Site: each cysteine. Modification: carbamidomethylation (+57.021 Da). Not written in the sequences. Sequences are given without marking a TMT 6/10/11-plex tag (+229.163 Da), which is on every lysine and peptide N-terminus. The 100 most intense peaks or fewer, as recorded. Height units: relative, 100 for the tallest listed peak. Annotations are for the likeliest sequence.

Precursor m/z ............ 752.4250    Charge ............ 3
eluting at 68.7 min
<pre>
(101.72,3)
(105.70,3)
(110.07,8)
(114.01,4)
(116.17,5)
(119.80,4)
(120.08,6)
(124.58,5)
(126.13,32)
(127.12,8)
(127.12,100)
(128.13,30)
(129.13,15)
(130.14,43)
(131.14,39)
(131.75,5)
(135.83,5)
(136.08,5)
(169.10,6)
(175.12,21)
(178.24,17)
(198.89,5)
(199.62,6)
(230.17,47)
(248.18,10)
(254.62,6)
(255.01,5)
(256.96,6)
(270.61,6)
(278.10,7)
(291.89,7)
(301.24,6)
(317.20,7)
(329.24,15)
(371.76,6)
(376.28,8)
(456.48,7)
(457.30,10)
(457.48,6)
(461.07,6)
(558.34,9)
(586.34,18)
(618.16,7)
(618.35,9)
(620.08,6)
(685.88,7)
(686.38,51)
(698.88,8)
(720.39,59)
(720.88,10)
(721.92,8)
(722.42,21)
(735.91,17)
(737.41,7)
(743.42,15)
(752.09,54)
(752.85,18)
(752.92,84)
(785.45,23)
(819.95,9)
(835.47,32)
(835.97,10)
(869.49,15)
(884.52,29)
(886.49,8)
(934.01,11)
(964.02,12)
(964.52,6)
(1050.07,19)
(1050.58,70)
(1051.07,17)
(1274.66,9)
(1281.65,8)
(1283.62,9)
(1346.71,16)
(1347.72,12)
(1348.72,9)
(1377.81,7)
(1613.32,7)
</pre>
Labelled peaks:
127.12 → reporter
686.38 → b8^2
230.17 → tag ion
130.14 → reporter
131.14 → reporter
126.13 → reporter
835.47 → y13^2
128.13 → reporter
884.52 → y8
785.45 → y7
175.12 → y1
722.42 → y11^2
586.34 → b3
735.91 → b9^2
869.49 → b12^2
329.24 → b1
129.13 → reporter
964.02 → y15^2
934.01 → b13^2
457.30 → b2
835.97 → y13^2+i
558.34 → a3
819.95 → b11^2
127.12 → reporter
964.52 → y15^2+i
301.24 → a1
Peptide matches:
1. VQEPESKDVPAVEITR - 0.99
Modified residues: only the fixed ones
Chemical formula: C93[13C]8H169N23[15N]2O32
Monoisotopic mass: 2254.2575 Da
Precursor mass error: -1.9 ppm
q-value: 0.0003
Source protein: Amine oxidase (MAOA, A0ABI7VTN5)
Protein positions: 1072-1087
Species: Felis catus
Neutral mass: 2254.253 Da
Order not shown by the fragments: P4-E5, S6-D8, P10-A11, I14-T15

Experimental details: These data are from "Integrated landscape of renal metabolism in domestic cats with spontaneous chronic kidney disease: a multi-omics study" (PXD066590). The biological source of the sample is Felis catus. Sample details: material: kidney cortex. Proteins were cut into peptides with trypsin. For these measurements the instrument was Orbitrap Fusion Lumos.